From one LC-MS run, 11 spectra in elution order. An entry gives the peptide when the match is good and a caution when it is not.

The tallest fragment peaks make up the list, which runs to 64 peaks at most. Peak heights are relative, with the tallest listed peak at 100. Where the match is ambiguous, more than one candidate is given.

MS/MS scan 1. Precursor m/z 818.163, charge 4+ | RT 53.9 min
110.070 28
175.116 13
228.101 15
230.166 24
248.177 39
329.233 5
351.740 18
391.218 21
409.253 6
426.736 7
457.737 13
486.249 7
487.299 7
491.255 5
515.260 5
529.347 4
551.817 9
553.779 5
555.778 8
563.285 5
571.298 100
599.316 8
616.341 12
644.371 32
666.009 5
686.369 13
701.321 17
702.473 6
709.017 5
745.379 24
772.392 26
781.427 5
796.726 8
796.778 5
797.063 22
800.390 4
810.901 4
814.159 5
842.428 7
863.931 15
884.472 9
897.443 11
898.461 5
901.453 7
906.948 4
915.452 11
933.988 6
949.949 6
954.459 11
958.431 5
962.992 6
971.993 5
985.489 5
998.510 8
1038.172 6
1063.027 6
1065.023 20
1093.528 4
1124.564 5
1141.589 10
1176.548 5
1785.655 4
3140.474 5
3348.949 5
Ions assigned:
| m/z | ion |
|---|---|
| 175.116 | y1 |
| 230.166 | intact tag |
| 457.737 | y8²⁺ |
| 486.249 | y9²⁺ |
| 487.299 | b3 |
| 515.260 | y4-NH3 |
| 571.298 | y11²⁺ |
| 616.341 | b4 |
| 686.369 | b9²⁺ |
| 701.321 | y6-NH3 |
| 745.379 | b5 |
| 772.392 | b11²⁺ |
| 800.390 | y7-NH3 |
| 842.428 | y23³⁺ |
| 863.931 | y17²⁺ |
| 897.443 | y8-NH3 |
| 906.948 | b14-NH3²⁺ |
| 915.452 | b14²⁺ |
| 949.949 | y19²⁺ |
| 954.459 | y9-NH3 |
| 962.992 | b15-H2O²⁺ |
| 971.993 | b15²⁺ |
| 998.510 | b16-H2O²⁺ |
| 1065.023 | b17²⁺ |
| 1093.528 | b18²⁺ |
| 1124.564 | y11-NH3 |
| 1141.589 | y11 |
Leading candidate: [+229.1629]-SGLEEPGK[+229.1629]DGDGQTLAN[+0.9840]GLGPVGESNRR - 90%

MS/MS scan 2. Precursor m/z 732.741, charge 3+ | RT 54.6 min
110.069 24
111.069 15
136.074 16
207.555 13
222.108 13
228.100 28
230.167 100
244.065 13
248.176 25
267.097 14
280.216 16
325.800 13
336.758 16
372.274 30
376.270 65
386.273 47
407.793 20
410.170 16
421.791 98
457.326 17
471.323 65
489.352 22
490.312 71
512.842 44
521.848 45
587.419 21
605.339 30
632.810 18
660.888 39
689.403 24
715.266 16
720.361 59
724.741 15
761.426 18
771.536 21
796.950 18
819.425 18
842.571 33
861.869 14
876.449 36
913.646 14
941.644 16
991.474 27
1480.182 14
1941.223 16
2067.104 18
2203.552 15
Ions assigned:
| m/z | ion |
|---|---|
| 136.074 | imm Y |
| 230.167 | intact tag |
| 376.270 | y1 |
| 386.273 | b3²⁺ |
| 421.791 | b4²⁺ |
| 471.323 | b5²⁺ |
| 490.312 | y2 |
| 512.842 | b6-H2O²⁺ |
| 521.848 | b6²⁺ |
| 587.419 | b1 |
| 605.339 | y3 |
| 660.888 | b8²⁺ |
| 689.403 | b9²⁺ |
| 720.361 | y4 |
| 771.536 | b3 |
| 819.425 | y5 |
| 842.571 | b4 |
| 876.449 | y6 |
| 913.646 | a5 |
| 941.644 | b5 |
| 991.474 | y7 |
Leading candidate: [+229.1629]-K[+229.1629]LAAVTYN[+0.9840]GVDN[+0.9840]NK[+229.1629] - 98%

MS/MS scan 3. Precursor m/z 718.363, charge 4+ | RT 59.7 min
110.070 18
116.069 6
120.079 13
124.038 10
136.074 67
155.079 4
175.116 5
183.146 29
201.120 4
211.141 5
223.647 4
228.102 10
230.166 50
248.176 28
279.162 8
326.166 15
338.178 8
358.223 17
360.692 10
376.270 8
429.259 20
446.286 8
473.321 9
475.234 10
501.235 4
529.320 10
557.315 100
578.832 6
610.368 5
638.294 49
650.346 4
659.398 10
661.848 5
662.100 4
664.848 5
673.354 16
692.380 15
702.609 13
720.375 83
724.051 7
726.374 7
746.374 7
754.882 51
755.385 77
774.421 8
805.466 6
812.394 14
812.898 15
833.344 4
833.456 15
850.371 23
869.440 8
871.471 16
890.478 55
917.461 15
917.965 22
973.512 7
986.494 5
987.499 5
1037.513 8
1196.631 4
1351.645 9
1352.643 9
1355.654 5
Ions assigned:
| m/z | ion |
|---|---|
| 110.070 | imm H |
| 120.079 | imm F |
| 136.074 | imm Y |
| 155.079 | int(GP) |
| 183.146 | int(PI-CO) |
| 211.141 | int(PI) |
| 230.166 | intact tag |
| 326.166 | int(PIN[+0.9840]) |
| 338.178 | y2 |
| 358.223 | b1 |
| 429.259 | b2 |
| 501.235 | y3 |
| 529.320 | a3 |
| 557.315 | b3 |
| 638.294 | y4 |
| 659.398 | int(GPFK[+229.1629]) |
| 692.380 | a4 |
| 720.375 | b4 |
| 726.374 | y9²⁺ |
| 746.374 | y10-NH3²⁺ |
| 754.882 | y10²⁺ |
| 755.385 | y10²⁺ 13C |
| 805.466 | a5 |
| 812.394 | y11²⁺ |
| 812.898 | y11²⁺ 13C |
| 833.344 | y6-NH3 |
| 833.456 | b5 |
| 850.371 | y6 |
| 890.478 | b6 |
| 917.461 | y13²⁺ |
| 917.965 | y13²⁺ 13C |
| 973.512 | b7-CH4SO |
| 1037.513 | b7 |
Leading candidate: [+229.1629]-QAQYLGM[+15.9949]PIN[+0.9840]GPFK[+229.1629]PDHYRY - 40%; else another sequence or form - 60%

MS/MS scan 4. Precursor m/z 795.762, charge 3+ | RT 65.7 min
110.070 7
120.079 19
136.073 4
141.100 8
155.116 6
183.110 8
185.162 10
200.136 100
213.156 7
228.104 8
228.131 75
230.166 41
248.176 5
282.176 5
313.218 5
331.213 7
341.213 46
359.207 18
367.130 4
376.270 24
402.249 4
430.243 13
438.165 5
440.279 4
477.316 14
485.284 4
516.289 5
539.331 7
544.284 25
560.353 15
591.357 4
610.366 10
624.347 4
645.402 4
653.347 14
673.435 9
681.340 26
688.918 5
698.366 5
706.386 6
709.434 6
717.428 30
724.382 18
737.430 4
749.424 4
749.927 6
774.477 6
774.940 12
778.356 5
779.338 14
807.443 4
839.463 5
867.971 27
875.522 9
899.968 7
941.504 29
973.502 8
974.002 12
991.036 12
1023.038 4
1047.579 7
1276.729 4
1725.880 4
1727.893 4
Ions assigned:
| m/z | ion |
|---|---|
| 120.079 | imm F |
| 200.136 | a2 |
| 228.131 | b2 |
| 230.166 | intact tag |
| 313.218 | a3 |
| 341.213 | b3 |
| 376.270 | y1 |
| 440.279 | b4 |
| 477.316 | y2 |
| 560.353 | y3-CH4SO |
| 624.347 | y3 |
| 673.435 | y4-CH4SO |
| 717.428 | y10-CH4SO²⁺ |
| 737.430 | y4 |
| 749.424 | y10²⁺ |
| 749.927 | y10²⁺ 13C |
| 774.477 | y5-CH4SO |
| 867.971 | y13-CH4SO²⁺ |
| 875.522 | y6-CH4SO |
| 899.968 | y13²⁺ |
| 941.504 | y14-CH4SO²⁺ |
| 973.502 | y14²⁺ |
| 974.002 | y14²⁺ 13C |
| 991.036 | y15-CH4SO²⁺ |
| 1023.038 | y15²⁺ |
Leading candidate: NILVFGEDGSGK[+229.1629]TTLM[+15.9949]TK[+229.1629] - 99%

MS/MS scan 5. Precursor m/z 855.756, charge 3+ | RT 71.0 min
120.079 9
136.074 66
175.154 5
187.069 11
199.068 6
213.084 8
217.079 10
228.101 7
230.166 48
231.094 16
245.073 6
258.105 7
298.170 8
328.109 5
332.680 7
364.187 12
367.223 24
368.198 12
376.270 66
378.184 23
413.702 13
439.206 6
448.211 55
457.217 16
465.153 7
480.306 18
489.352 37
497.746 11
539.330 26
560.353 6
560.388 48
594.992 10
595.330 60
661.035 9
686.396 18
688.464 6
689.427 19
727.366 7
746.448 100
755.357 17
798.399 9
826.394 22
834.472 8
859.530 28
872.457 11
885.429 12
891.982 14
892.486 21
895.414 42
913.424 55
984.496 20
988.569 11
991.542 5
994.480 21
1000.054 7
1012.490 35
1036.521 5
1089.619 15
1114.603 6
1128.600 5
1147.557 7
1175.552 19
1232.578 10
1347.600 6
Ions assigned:
| m/z | ion |
|---|---|
| 136.074 | imm Y |
| 187.069 | int(GE) |
| 213.084 | int(ET-H2O) |
| 217.079 | int(N[+0.9840]E-CO) |
| 230.166 | intact tag |
| 231.094 | int(ET) |
| 245.073 | int(N[+0.9840]E) |
| 258.105 | int(GEA) |
| 298.170 | b3²⁺ |
| 367.223 | b1 |
| 376.270 | y1 |
| 378.184 | b4²⁺ |
| 413.702 | b5²⁺ |
| 448.211 | b6-H2O²⁺ |
| 457.217 | b6²⁺ |
| 465.153 | int(YGN[+0.9840]E) |
| 480.306 | b2 |
| 489.352 | y2 |
| 497.746 | b7-H2O²⁺ |
| 560.388 | y3 |
| 595.330 | b3 |
| 689.427 | y4 |
| 727.366 | a4 |
| 746.448 | y5 |
| 755.357 | b4 |
| 798.399 | a5 |
| 826.394 | b5 |
| 859.530 | y6 |
| 885.429 | a6 |
| 895.414 | b6-H2O |
| 913.424 | b6 |
| 984.496 | a7 |
| 988.569 | y7 |
| 994.480 | b7-H2O |
| 1012.490 | b7 |
| 1089.619 | y8 |
| 1147.557 | a8 |
| 1175.552 | b8 |
| 1232.578 | b9 |
| 1347.600 | b10 |
Leading candidate: [+229.1629]-HIDC[+57.0215]ASVYGN[+0.9840]ETEIGEALK[+229.1629] - 98%

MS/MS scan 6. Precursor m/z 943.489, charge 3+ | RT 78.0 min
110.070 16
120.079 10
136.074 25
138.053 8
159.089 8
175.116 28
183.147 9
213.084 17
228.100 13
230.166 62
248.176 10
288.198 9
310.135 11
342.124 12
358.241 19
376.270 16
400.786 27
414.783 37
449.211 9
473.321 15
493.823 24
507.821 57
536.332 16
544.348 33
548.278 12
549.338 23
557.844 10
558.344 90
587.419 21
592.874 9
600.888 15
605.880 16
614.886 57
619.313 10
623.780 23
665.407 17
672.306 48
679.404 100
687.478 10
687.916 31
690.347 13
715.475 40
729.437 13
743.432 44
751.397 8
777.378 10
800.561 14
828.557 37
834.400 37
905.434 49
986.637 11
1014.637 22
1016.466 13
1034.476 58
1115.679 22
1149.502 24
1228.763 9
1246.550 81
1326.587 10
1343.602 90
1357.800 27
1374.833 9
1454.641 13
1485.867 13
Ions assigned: none made
Leading candidate: not identified

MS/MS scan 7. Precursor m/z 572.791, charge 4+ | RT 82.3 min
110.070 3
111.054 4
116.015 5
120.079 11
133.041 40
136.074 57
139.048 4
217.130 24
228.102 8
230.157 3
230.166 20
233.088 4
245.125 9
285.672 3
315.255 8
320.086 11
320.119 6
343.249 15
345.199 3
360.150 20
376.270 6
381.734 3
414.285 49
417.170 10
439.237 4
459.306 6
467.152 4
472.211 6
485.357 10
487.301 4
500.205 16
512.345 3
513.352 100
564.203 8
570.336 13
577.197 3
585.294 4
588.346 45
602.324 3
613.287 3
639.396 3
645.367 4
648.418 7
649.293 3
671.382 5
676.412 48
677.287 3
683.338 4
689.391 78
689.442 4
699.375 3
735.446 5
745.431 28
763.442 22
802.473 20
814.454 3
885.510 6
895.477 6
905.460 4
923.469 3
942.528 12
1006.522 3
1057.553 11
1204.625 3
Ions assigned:
| m/z | ion |
|---|---|
| 120.079 | imm F |
| 133.041 | imm C(cam) |
| 136.074 | imm Y |
| 217.130 | int(PF-CO) |
| 230.157 | y2²⁺ |
| 230.166 | intact tag |
| 245.125 | int(PF) |
| 285.672 | y3-H2O²⁺ |
| 315.255 | a1 |
| 320.086 | int(DGM[+15.9949]) |
| 320.119 | int(FDG) |
| 343.249 | b1 |
| 345.199 | y4²⁺ |
| 360.150 | int(PFD) |
| 376.270 | y1 |
| 414.285 | b2 |
| 417.170 | int(PFDG) |
| 459.306 | y2 |
| 467.152 | int(FDGM[+15.9949]) |
| 485.357 | a3 |
| 513.352 | b3 |
| 564.203 | int(PFDGM[+15.9949]) |
| 570.336 | y3-H2O |
| 588.346 | y3 |
| 648.418 | a4 |
| 671.382 | y4-H2O |
| 676.412 | b4 |
| 677.287 | int(PFDGM[+15.9949]I) |
| 683.338 | y10²⁺ |
| 689.391 | y4 |
| 735.446 | a5 |
| 745.431 | b5-H2O |
| 763.442 | b5 |
| 802.473 | y5 |
| 885.510 | y6-CH4SO |
| 895.477 | a6 |
| 905.460 | b6-H2O |
| 923.469 | b6 |
| 942.528 | y7-CH4SO |
| 1006.522 | y7 |
| 1057.553 | y8-CH4SO |
| 1204.625 | y9-CH4SO |
Leading candidate: [+229.1629]-IAVYSC[+57.0215]PFDGM[+15.9949]ITET[-18.0106]K[+229.1629] - 85%; else another sequence or form - 15%

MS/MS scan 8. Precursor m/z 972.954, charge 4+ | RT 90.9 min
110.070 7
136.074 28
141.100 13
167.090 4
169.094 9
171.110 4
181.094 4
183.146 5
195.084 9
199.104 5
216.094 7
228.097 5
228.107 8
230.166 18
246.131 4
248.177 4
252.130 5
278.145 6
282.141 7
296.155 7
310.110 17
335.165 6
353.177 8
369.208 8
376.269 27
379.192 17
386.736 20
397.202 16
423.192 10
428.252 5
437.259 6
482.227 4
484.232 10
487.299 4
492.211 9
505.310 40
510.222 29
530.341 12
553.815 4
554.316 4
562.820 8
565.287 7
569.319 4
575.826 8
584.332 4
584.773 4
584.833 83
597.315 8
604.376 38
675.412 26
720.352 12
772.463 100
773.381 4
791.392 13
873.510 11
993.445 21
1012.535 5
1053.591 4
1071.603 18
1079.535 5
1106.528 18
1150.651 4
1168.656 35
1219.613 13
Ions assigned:
| m/z | ion |
|---|---|
| 110.070 | imm H |
| 136.074 | imm Y |
| 141.100 | int(PA-CO) |
| 167.090 | a2 |
| 169.094 | int(PA) |
| 171.110 | int(AV) |
| 181.094 | int(PT-H2O) |
| 195.084 | b2 |
| 199.104 | int(PT) |
| 216.094 | int(TN) |
| 230.166 | intact tag |
| 278.145 | int(PPT-H2O) |
| 296.155 | int(PPT) |
| 310.110 | b3 |
| 369.208 | int(SPLA) |
| 376.269 | y1 |
| 386.736 | y5²⁺ |
| 397.202 | int(PPTT) |
| 423.192 | b4 |
| 428.252 | y6-H2O²⁺ |
| 437.259 | y6²⁺ |
| 482.227 | a5 |
| 484.232 | int(PLASD) |
| 487.299 | y2-H2O |
| 492.211 | b5-H2O |
| 505.310 | y2 |
| 510.222 | b5 |
| 565.287 | int(PPTTPA) |
| 575.826 | y9-H2O²⁺ |
| 584.833 | y9²⁺ |
| 597.315 | int(PLASDI) |
| 604.376 | y3 |
| 675.412 | y4 |
| 720.352 | b7 |
| 772.463 | y5 |
| 773.381 | b8-H2O |
| 791.392 | b8 |
| 873.510 | y6 |
| 993.445 | b10 |
| 1053.591 | y8-H2O |
| 1071.603 | y8 |
| 1106.528 | b11 |
| 1150.651 | y9-H2O |
| 1168.656 | y9 |
| 1219.613 | b12 |
Leading candidate: GHDLSPLASDILTNTSGSM[+15.9949]DEGDDYLPPTTPAVEK[+229.1629] - 90%

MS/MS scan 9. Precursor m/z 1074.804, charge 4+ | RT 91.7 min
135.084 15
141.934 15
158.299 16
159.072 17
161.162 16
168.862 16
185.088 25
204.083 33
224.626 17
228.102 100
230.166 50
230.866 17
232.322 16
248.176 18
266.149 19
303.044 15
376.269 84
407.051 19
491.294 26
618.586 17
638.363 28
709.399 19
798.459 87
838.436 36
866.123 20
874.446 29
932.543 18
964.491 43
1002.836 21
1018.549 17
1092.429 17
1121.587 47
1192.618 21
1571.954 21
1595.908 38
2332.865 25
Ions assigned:
| m/z | ion |
|---|---|
| 230.166 | intact tag |
| 376.269 | y1 |
| 491.294 | y2 |
| 638.363 | y3 |
| 709.399 | y4 |
| 798.459 | b13²⁺ |
| 838.436 | y5 |
| 1121.587 | y8 |
| 1192.618 | y9 |
| 1595.908 | b13 |
Leading candidate: [+229.1629]-AVIRLEQLSAGLDGPPRGC[+57.0215]GEVNGVN[+0.9840]GGVAPSVEAFDK[+229.1629] via the M+1 peak - 30%; else [+229.1629]-AVIRLEQLSAGLDGPPRGC[+57.0215]GEVN[+0.9840]GVNGGVAPSVEAFDK[+229.1629] via the M+1 peak - 30%; else another sequence or form - 40%

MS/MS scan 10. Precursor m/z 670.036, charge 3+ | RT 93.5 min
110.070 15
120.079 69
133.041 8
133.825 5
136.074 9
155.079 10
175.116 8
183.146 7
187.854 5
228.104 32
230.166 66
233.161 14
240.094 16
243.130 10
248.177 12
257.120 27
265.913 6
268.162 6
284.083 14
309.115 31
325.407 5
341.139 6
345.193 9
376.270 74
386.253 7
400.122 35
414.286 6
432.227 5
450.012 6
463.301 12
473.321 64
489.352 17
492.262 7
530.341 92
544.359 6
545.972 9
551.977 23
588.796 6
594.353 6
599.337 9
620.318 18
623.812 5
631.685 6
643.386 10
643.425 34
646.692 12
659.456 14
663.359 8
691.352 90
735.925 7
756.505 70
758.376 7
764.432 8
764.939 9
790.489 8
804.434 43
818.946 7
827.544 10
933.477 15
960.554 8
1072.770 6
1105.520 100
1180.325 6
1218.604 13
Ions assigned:
| m/z | ion |
|---|---|
| 120.079 | imm F |
| 155.079 | int(GP) |
| 230.166 | intact tag |
| 243.130 | int(LE) |
| 268.162 | int(IGP) |
| 376.270 | y1 |
| 473.321 | y2 |
| 492.262 | b2 |
| 530.341 | y3 |
| 620.318 | b4 |
| 643.425 | y4 |
| 663.359 | a5 |
| 691.352 | b5 |
| 790.489 | y5 |
| 804.434 | b6 |
| 933.477 | b7 |
| 1105.520 | b9 |
| 1218.604 | b10 |
Leading candidate: [+229.1629]-VM[+31.9898]AGALEGDLFIGPK[+229.1629] - 55%; else [+229.1629]-VM[+31.9898]AGALEGDIFIGPK[+229.1629] - 30%
The I/L forms fit the peaks equally well.

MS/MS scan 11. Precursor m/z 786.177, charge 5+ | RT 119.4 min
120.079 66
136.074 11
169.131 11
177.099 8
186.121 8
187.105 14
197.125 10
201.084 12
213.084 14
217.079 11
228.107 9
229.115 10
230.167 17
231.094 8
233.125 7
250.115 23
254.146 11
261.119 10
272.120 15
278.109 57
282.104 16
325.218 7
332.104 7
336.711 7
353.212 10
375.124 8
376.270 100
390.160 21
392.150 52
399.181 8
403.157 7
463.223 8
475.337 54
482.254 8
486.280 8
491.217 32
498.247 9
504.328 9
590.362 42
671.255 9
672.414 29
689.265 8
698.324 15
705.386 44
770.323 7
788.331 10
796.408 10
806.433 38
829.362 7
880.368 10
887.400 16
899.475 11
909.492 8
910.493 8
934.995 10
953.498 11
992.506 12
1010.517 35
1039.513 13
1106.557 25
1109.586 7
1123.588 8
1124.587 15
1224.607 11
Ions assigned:
| m/z | ion |
|---|---|
| 120.079 | imm F |
| 136.074 | imm Y |
| 169.131 | int(VP-CO) |
| 187.105 | int(SV) |
| 197.125 | int(VP) |
| 201.084 | int(AE) |
| 213.084 | int(PD) |
| 217.079 | int(TD) |
| 229.115 | int(VE) |
| 230.167 | intact tag |
| 231.094 | int(ET) |
| 233.125 | int(PY-CO) |
| 250.115 | a2 |
| 254.146 | int(PVG) |
| 261.119 | int(PY) |
| 272.120 | int(AEA) |
| 278.109 | b2 |
| 332.104 | int(TDD) |
| 353.212 | int(PVGV) |
| 375.124 | b3-NH3 |
| 376.270 | y1 |
| 390.160 | int(PYE) |
| 392.150 | b3 |
| 399.181 | int(PDSV) |
| 403.157 | int(MAEA) |
| 463.223 | a4 |
| 475.337 | y2 |
| 482.254 | int(PVGVE) |
| 491.217 | b4 |
| 498.247 | int(PDSVV) |
| 590.362 | y3 |
| 689.265 | int(PYEPDS) |
| 705.386 | y4 |
| 806.433 | y5 |
| 880.368 | b7 |
| 953.498 | y6 |
| 992.506 | y7-H2O |
| 1010.517 | y7 |
| 1109.586 | y8 |
| 1224.607 | y9 |
Leading candidate: NYNVPYEPDSVVMAEAPVGVETDLIDVGFTDDVK[+229.1629] - 90%

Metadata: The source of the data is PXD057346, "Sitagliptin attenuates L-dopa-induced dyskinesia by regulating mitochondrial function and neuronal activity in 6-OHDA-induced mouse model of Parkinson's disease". In terms of species, the sample is from Mus musculus. The sample: run type: fraction series; material: striatum; mixed conditions: vehicle + L-dopa and sitagliptin + L-dopa; fraction: fraction 05. Digestion protease: trypsin. MS instrument: Orbitrap Exploris 240 | fragmentation: HCD.